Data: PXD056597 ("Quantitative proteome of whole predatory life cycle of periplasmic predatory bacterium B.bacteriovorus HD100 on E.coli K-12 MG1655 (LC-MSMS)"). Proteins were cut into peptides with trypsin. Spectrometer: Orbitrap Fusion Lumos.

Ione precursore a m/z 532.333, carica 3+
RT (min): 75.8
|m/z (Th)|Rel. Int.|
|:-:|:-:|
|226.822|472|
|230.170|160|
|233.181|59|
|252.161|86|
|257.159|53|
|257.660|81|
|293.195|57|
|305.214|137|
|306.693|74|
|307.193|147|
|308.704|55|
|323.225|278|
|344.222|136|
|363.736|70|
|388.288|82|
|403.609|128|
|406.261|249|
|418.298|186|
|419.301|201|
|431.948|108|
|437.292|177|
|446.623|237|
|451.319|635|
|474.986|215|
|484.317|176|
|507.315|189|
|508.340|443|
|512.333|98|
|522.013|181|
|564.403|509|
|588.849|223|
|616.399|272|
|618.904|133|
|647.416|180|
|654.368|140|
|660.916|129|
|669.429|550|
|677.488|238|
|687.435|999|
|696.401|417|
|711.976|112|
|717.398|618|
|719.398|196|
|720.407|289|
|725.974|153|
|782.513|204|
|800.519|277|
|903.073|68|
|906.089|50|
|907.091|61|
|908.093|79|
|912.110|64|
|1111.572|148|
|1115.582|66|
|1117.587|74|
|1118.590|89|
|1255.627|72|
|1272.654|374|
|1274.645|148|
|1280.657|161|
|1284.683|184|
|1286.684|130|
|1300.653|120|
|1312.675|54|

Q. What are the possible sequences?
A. [TMTpro]-TPIAIVGMGK[TMTpro] (prob. 0.99)

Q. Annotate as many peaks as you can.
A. y(1) +K[TMTpro] (451.319); y(2) +G (508.340); y(4) +GM (696.401); b(1) +[TMTpro]-T (406.261); b(3) +PI (616.399); b(4) +A (687.435); b(5) +I (800.519); b(4)-H2O (669.429); b(5)-H2O (782.513); tag ion (305.214)

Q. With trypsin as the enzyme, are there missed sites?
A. No missed cleavages.